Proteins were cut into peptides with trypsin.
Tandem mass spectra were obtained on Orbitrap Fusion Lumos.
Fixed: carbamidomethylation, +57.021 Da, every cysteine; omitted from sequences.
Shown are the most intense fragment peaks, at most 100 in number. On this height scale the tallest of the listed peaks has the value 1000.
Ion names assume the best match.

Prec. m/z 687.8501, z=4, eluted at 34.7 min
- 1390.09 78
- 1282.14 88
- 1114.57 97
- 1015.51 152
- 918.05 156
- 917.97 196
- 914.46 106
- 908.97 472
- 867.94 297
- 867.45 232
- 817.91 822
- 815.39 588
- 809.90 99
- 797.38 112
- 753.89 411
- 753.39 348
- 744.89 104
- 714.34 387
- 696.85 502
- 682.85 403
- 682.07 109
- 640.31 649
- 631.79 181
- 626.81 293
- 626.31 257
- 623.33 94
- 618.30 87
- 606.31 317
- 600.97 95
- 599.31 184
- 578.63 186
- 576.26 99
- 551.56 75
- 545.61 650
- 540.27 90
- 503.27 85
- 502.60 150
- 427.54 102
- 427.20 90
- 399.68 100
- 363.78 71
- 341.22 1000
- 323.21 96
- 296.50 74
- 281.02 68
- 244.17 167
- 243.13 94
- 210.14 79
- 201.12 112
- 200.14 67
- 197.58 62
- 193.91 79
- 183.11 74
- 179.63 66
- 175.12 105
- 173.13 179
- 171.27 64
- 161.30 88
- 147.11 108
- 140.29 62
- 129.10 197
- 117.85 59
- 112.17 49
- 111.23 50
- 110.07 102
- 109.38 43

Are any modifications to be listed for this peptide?
No, none.

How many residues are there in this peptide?
24 residues in total.

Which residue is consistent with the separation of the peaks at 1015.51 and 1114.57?
The gap amounts to 99.06; the matching residue is valine (V) at residue mass 99.07.

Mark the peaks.
110.07  imm(H)
129.10  y1-18
147.11  y1
173.13  internal-VT-28
183.11  internal-VT-18
201.12  internal-VT
243.13  internal-LE
244.17  y2
323.21  y3-18
341.22  y3
399.68  y8-17(2+)
427.20  b10(3+)
427.54  b10(3+) iso1
502.60  b12(3+)
545.61  b13(3+)
578.63  b14(3+)
599.31  y6
631.79  b10-17(2+)
640.31  b10(2+)
696.85  b11(2+)
714.34  y7
753.39  b12(2+)
753.89  b12(2+) iso1
797.38  y8-18
815.39  y8
817.91  b13(2+)
867.45  b14(2+)
867.94  b14(2+) iso1
908.97  b15-18(2+)
914.46  y9
917.97  b15(2+)
1015.51  y10
1114.57  y11

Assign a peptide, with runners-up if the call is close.
KLDREQQDEHILEVTVTDNGSPPK
Confidence in the match: very strong, 99%